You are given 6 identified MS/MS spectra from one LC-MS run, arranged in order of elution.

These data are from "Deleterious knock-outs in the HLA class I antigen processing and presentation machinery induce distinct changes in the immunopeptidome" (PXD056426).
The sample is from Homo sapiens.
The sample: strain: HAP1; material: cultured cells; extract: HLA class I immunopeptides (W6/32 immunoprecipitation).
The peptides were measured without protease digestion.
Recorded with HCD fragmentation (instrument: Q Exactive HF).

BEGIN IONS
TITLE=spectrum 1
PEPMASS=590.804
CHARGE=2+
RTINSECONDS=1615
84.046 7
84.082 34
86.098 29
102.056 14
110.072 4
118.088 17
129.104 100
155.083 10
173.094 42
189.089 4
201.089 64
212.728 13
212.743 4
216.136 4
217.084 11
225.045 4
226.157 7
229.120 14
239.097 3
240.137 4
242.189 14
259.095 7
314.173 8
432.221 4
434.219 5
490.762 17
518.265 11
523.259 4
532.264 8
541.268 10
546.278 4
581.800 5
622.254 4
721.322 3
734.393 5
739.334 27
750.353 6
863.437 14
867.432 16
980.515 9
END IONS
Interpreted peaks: 201.09 b2; 173.09 a2; 84.08 imm(K-NH3); 86.10 imm(L/I); 739.33 y7; 118.09 y1; 490.76 y9²⁺; 867.43 y8; 229.12 y2-H2O; 102.06 imm(E); 242.19 int. LK; 217.08 int. SE; 980.52 y9; 532.26 b10²⁺; 314.17 b3; 84.05 imm(E-H2O); 434.22 y8²⁺; 581.80 p-H2O²⁺; 546.28 y10-H2O²⁺; 189.09 int. SE-CO; 523.26 b10-H2O²⁺; 216.14 int. KS; 721.32 y7-H2O
Putative peptide: AELKSKSCSEV
Confidence in the match: 90%

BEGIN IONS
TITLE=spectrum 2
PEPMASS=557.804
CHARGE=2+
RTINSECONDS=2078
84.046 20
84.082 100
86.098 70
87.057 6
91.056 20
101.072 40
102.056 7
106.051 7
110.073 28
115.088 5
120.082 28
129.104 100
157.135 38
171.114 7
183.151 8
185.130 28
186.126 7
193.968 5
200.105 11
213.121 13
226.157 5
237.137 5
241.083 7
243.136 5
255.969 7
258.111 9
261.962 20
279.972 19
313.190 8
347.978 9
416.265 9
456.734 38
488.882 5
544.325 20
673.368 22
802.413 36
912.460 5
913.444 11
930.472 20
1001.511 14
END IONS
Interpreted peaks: 86.10 imm(L/I); 101.07 imm(Q); 157.14 a2; 456.73 y7-H2O²⁺; 802.41 y6; 185.13 b2; 673.37 y5; 930.47 y7; 84.05 imm(E-H2O); 544.33 y4; 1001.51 y8; 913.44 y7-NH3; 416.27 y3; 313.19 b3; 102.06 imm(E); 912.46 y7-H2O; 243.14 y2-NH3
Putative peptide: LAQEEQRQL
Confidence in the match: 99%
Molecular formula: C46H79N15O17
Monoisotopic mass: 1113.5778 Da
Bonds covered: 6 of 8

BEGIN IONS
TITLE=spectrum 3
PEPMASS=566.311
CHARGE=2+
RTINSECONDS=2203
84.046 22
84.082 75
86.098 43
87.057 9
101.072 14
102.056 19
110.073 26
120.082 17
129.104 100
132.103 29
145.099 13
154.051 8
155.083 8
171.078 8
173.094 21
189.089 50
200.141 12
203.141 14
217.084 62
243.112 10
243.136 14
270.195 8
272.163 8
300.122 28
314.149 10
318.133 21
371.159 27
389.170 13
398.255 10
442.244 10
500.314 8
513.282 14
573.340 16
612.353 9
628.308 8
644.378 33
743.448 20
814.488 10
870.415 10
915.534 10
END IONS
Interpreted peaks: 84.08 imm(K-NH3); 217.08 b2; 189.09 a2; 86.10 imm(L/I); 644.38 y6; 132.10 y1; 300.12 b3-H2O; 371.16 b4-H2O; 84.05 imm(E-H2O); 173.09 int. TA; 318.13 b3; 743.45 y7; 102.06 imm(E); 573.34 y5; 203.14 y2; 101.07 imm(Q); 389.17 b4; 145.10 int. TA-CO; 200.14 int. AK; 814.49 y8; 442.24 int. AKNQ; 314.15 int. NQA; 243.11 int. NQ; 915.53 y9; 87.06 imm(N); 155.08 int. TA-H2O; 272.16 int. TAV
Putative peptide: SETAVAKNQAL
Confidence in the match: 99%
Molecular formula: C47H82N14O18
Monoisotopic mass: 1130.5932 Da
Bonds covered: 7 of 10

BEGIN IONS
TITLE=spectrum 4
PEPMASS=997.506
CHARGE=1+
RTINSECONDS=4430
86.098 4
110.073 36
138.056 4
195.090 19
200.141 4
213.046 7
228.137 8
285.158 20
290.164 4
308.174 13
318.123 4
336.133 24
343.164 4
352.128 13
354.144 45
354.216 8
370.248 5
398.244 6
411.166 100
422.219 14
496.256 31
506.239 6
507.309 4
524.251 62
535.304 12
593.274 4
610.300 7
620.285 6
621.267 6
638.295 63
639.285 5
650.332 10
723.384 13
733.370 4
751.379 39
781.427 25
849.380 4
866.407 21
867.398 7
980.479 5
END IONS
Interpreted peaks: 411.17 b4; 638.30 b6; 524.25 b5; 354.14 b3; 751.38 b7; 110.07 imm(H); 496.26 a5; 781.43 y7; 866.41 b8; 285.16 int. GIN; 195.09 int. HG; 422.22 int. HGIN; 308.17 int. HGI; 723.38 a7; 228.14 int. IN; 867.40 b8 13C; 610.30 a6; 621.27 b6-NH3; 506.24 b5-H2O; 398.24 int. GINI; 620.29 b6-H2O; 980.48 p-NH3; 849.38 b8-NH3; 733.37 b7-H2O; 200.14 int. IN-CO; 86.10 imm(L/I); 343.16 int. NID
Putative peptide: SEHGINIDL
Confidence in the match: 99%
Molecular formula: C42H68N12O16
Monoisotopic mass: 996.4876 Da
Bonds covered: 7 of 8

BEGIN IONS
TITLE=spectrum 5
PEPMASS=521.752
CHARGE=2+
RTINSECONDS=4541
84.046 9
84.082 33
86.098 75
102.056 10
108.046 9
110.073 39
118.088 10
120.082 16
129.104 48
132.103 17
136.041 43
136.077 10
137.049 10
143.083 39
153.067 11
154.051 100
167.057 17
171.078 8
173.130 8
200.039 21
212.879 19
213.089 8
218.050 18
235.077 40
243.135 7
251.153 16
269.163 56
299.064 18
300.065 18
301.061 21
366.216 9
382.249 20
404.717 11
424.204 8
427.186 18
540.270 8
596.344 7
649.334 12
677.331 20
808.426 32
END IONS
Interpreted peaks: 86.10 imm(L/I); 269.16 y2; 235.08 b2; 110.07 imm(H); 808.43 y7; 382.25 y3; 677.33 int. PDVDLH; 427.19 int. PDVD; 132.10 y1; 251.15 y2-H2O; 404.72 y7²⁺; 540.27 int. PDVDL; 171.08 b2-CH4SO; 596.34 y5
Putative peptide: SM[Oxidation]PDVDLHL
Confidence in the match: 99%
Molecular formula: C44H71N11O16S
Monoisotopic mass: 1041.4801 Da
Bonds covered: 5 of 8

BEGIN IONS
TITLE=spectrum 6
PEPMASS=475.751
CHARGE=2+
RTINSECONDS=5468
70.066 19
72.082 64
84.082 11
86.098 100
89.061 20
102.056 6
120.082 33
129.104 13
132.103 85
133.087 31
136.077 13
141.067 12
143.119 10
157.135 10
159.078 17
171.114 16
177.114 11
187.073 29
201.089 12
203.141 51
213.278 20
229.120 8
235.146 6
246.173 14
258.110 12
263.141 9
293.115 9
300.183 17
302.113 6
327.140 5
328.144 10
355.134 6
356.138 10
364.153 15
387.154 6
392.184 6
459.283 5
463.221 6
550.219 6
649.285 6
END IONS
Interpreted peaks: 86.10 imm(L/I); 132.10 y1; 72.08 imm(V); 203.14 y2; 187.07 b2; 159.08 a2; 171.11 int. VA; 364.15 int. AEY; 136.08 imm(Y); 201.09 int. EA; 258.11 b3; 143.12 int. VA-CO; 263.14 int. YV; 293.12 int. EY; 102.06 imm(E); 392.18 int. EYV; 649.29 b6; 387.15 b4; 463.22 int. AEYV; 550.22 b5; 235.15 int. YV-CO
Putative peptide: GEAEYVVAL
Confidence in the match: 99%
Molecular formula: C43H67N9O15
Monoisotopic mass: 949.4757 Da
Bonds covered: 7 of 8